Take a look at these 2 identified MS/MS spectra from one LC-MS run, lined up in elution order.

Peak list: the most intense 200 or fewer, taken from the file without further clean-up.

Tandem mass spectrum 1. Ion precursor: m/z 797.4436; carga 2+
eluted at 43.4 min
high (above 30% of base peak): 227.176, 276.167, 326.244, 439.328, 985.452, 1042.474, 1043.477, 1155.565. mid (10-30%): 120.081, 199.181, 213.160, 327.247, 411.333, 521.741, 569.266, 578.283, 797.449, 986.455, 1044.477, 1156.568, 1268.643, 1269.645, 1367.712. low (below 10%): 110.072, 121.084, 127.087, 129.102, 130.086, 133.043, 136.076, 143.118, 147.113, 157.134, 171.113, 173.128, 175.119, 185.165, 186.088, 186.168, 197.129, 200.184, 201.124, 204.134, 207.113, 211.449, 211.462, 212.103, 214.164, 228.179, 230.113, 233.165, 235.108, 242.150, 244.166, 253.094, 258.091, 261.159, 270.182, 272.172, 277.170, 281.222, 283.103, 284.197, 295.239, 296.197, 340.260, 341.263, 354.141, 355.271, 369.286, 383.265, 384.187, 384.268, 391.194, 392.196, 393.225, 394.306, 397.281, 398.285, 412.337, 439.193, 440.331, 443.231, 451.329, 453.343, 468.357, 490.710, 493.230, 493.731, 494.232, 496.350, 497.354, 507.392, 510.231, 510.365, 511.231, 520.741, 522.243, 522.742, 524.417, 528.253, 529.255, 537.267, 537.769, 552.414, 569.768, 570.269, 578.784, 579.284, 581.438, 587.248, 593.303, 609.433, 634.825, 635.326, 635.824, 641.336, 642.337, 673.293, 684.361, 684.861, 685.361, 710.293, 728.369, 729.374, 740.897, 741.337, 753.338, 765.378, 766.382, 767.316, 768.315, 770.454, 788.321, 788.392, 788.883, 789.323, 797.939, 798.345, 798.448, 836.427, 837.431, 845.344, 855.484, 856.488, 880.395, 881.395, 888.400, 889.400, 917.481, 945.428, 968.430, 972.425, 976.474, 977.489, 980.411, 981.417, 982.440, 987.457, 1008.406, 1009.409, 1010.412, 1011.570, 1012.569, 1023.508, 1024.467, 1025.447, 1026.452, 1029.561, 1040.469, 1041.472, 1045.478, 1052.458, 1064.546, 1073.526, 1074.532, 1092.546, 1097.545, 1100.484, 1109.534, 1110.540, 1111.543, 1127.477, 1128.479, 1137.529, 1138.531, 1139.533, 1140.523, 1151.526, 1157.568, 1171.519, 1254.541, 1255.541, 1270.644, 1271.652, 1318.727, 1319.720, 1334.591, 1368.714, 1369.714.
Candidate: LIVIIGPC[+57.0215]SIHDTR, secure
Formula: C70H120N20O20S
Precursor mass error: +1.1 ppm
Observed mass: 1592.873 Da
Order taken from the database: none
Assigned peaks: Imm-H 110.072; Imm-C(cam) 133.043; IG-CO internal 143.118; IG internal 171.113; SI-CO internal 173.128; y1 175.119; IV-CO internal 185.165; IV-CO internal 13C 186.168; a2 199.181; a2 13C 200.184; SI internal 201.124; IV internal 213.160; IV internal 13C 214.164; b2 227.176; b2 13C 228.179; HD internal 253.094; PC[+57.0215] internal 258.091; y2 276.167; y2 13C 277.170; IIG internal 284.197; b3 326.244; b3 13C 327.247; HDT internal 354.141; VIIG internal 383.265; VIIG internal 13C 384.268; y3 391.194; y3 13C 392.196; a4 411.333; a4 13C 412.337; b4 439.328; b4 13C 440.331; y8++ 493.230; y8++ 13C 493.731; y8++ 13C2 494.232; y9++ 521.741; y9++ 13C 522.243; y9++ 13C2 522.742; a5 524.417; y4 528.253; y4 13C 529.255; b5 552.414; y10++ 578.283; y10++ 13C 578.784; y10++ 13C2 579.284; a6 581.438; b6 609.433; y11++ 634.825; y11++ 13C 635.326; y11++ 13C2 635.824; y5 641.336; y5 13C 642.337; y12++ 684.361; y12++ 13C 684.861; y12++ 13C2 685.361; PC[+57.0215]SIHD internal 710.293; y6 728.369; y6 13C 729.374; y13++ 740.897; y7 888.400; y7 13C 889.400; y8-NH3 968.430; y8 985.452; y8 13C 986.455; y8 13C2 987.457; y9-H2O 1024.467; y9-NH3 1025.447; y9-NH3 13C 1026.452; y9 1042.474; y9 13C 1043.477; y9 13C2 1044.477; y9 13C3 1045.478; y10 1155.565; y10 13C 1156.568; y10 13C2 1157.568; y11 1268.643; y11 13C 1269.645; y11 13C2 1270.644; y11 13C3 1271.652; b12 1318.727; b12 13C 1319.720; y12 1367.712; y12 13C 1368.714; y12 13C2 1369.714

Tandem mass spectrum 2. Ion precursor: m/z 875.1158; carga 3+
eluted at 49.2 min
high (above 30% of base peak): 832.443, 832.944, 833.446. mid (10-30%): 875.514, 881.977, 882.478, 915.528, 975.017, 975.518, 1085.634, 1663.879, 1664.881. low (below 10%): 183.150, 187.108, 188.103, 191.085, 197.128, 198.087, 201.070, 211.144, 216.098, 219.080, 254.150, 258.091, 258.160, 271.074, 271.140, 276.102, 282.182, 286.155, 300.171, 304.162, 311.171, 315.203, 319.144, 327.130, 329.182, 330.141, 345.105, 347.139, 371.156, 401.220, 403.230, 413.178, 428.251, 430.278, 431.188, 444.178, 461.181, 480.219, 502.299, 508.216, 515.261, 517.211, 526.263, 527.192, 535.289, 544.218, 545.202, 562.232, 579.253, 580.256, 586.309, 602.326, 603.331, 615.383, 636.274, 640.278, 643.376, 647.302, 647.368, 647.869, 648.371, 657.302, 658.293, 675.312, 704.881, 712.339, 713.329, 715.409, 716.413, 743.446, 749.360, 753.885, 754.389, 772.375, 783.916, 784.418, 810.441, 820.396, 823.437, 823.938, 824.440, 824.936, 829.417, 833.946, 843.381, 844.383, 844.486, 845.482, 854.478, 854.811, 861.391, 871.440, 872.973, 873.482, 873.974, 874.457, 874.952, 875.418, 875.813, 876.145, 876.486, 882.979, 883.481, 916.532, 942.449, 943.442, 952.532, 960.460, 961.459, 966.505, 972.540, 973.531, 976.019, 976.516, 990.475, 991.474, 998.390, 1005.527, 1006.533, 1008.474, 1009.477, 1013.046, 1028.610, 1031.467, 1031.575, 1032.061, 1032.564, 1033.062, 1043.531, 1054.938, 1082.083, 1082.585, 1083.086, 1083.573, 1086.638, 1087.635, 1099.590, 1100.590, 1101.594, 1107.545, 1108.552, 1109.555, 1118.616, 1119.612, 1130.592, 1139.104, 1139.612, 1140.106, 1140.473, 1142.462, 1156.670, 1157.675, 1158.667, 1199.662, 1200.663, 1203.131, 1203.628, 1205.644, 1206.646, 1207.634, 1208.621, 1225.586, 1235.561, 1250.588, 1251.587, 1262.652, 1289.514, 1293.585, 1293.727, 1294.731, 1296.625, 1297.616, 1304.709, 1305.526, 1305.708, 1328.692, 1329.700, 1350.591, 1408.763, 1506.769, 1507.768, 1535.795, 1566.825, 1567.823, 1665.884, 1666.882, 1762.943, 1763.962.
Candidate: MSGANTLWVPGTDHAGIATQIVVER, probable; alternatively M[+15.9949]AGANTLWVPGTDHAGIATQIVVER, outside chance
More than one peptide fits the precursor and some of the fragments.
Formula: C114H183N33O36S
Precursor mass error: +1.2 ppm
Observed mass: 2622.326 Da
Order taken from the database: M1-S2, G11-T12, E24-R25
Assigned peaks (best match): NT-CO internal 188.103; a2 191.085; VP internal 197.128; NT-H2O internal 198.087; b2-H2O 201.070; NT internal 216.098; b2 219.080; VPG internal 254.150; b3-H2O 258.091; WV-CO internal 258.160; b3 276.102; WV internal 286.155; LW internal 300.171; y2 304.162; NTL-H2O internal 311.171; a4 319.144; NTL internal 329.182; SGAN internal 330.141; b4 347.139; PGTD internal 371.156; TLW internal 401.220; y3 403.230; b5 461.181; y4 502.299; PGTDH internal 508.216; NTLW internal 515.261; b6-H2O 544.218; b6-NH3 545.202; b6 562.232; PGTDHA internal 579.253; PGTDHA internal 13C 580.256; y5 615.383; y12++ 647.368; y12++ 13C 647.869; b7-H2O 657.302; b7-NH3 658.293; b7 675.312; y13++ 704.881; y6 743.446; y15++ 783.916; y15++ 13C 784.418; y16-H2O++ 823.437; y16-H2O++ 13C 823.938; y16-H2O++ 13C2 824.440; y16-H2O++ 13C3 824.936; y16++ 832.443; y16++ 13C 832.944; y16++ 13C2 833.446; y16++ 13C3 833.946; b8-H2O 843.381; y7 844.486; y7 13C 845.482; b8 861.391; y17-H2O++ 872.973; y17-H2O++ 13C 873.482; y17++ 881.977; y17++ 13C 882.478; y17++ 13C2 882.979; y17++ 13C3 883.481; y8 915.528; y8 13C 916.532; b9-H2O 942.449; b9-NH3 943.442; b9 960.460; b9 13C 961.459; y18-NH3++ 966.505; y18++ 975.017; y18++ 13C 975.518; y18++ 13C2 976.019; y18++ 13C3 976.516; y9 1028.610; y20++ 1082.083; y20++ 13C 1082.585; y20++ 13C2 1083.086; y10 1085.634; y10 13C 1086.638; y10 13C2 1087.635; y21-NH3++ 1130.592; y21++ 1139.104; y21++ 13C 1139.612; y21++ 13C2 1140.106; y11 1156.670; y11 13C 1157.675; y23++ 1203.131; y23++ 13C 1203.628; y12 1293.727; y12 13C 1294.731; y13 1408.763; y15 1566.825; y15 13C 1567.823; y16 1663.879; y16 13C 1664.881; y16 13C2 1665.884; y16 13C3 1666.882; y17 1762.943
Likely interfering peptide: VDGGDVSLEVELGYPAK, charge 2, m/z 874.44; its peaks: y3 315.203; y5 535.289; y6 648.371; y8 876.486; y9 1005.527; y10 1118.616; y11 1205.644; y12 1304.709

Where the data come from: Species of origin: Cupriavidus necator H16. Experimental condition: strain: H16 (DSM 428); genome: GCA_000009285.2; material: whole cells; setting: chemostat steady state; medium: minimal medium, ammonium limitation (fructose carbon source); dilution rate: 0.25 per hour. The proteins had been digested by trypsin. These are HCD spectra acquired on Q Exactive HF.